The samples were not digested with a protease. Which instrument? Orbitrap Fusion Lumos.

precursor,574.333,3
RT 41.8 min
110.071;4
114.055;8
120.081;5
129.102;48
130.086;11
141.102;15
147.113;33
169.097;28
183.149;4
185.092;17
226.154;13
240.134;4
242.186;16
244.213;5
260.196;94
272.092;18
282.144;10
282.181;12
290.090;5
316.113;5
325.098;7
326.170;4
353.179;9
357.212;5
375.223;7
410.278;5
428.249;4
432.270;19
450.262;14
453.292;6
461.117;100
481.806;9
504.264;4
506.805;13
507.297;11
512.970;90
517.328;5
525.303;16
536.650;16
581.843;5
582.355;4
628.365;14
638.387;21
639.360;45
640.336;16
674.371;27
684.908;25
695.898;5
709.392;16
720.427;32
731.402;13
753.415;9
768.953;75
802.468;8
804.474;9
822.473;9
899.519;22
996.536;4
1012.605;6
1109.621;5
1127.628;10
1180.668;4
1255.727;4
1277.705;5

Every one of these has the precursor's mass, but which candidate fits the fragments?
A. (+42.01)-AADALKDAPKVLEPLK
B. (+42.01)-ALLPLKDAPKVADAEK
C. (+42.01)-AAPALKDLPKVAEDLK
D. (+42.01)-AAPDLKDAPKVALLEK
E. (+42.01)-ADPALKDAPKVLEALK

Chosen: C ((+42.01)-AAPALKDLPKVAEDLK).

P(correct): 0.99
Peaks accounted for: y(1) 147.113, y(2) 260.196, y(3) 375.223, y(4) 504.264, y(6) 674.371, y(7) 802.468, y(8) 899.519, y(8)^2+ 450.262, y(9) 1012.605, y(9)^2+ 506.805, y(10) 1127.628, y(11) 1255.727, y(11)^2+ 628.365, y(12)^2+ 684.908, y(13)^2+ 720.427, y(14)^2+ 768.953, y(14)^3+ 512.970, y(15)^2+ 804.474, y(15)^3+ 536.650, b(1) 114.055, b(2) 185.092, b(3) 282.144, b(4) 353.179, b(7) 709.392, b(8) 822.473, b(14)^2+ 731.402, y(1)-H2O 129.102, y(1)-NH3 130.086, y(2)-H2O 242.186, y(3)-H2O 357.212, y(10)-H2O 1109.621, int(AP-CO) 141.102, int(AP) 169.097, int(PK) 226.154, int(APA) 240.134, int(PAL) 282.181, int(AED) 316.113, int(DLP) 326.170, int(PALK) 410.278, int(ALKD) 428.249, int(PALKD) 525.303, int(PALKDL) 638.387